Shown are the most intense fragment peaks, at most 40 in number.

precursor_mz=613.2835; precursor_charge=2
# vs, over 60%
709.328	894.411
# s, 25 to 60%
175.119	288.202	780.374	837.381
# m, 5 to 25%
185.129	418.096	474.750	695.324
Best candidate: LAM(+15.99)GGAGGASFDR (0.99)
Modified residues: oxidation on M3 | Elemental formula: C50H80N16O18S | Theoretical neutral mass: 1224.5557 Da | Explained intensity: 77% | Backbone bonds with an ion: 6 of 12 | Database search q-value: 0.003 | From protein: Heterogeneous nuclear ribonucleoprotein M (Hnrnpm, Q9D0E1) | Position in protein: 608-620 | Taxon: Mus musculus | Precursor neutral mass: 1224.552 Da | Stretches of unproven order: L1-A2, G7-D12
Assignments: y10 = 894.411, y7 = 709.328, y1 = 175.119, y9 = 837.381, y8 = 780.374, b2 = 185.129

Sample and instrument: Sample from Mus musculus. The proteins were cleaved with trypsin. The measurements used Orbitrap Exploris 480 as the mass spectrometer and HCD for fragmentation.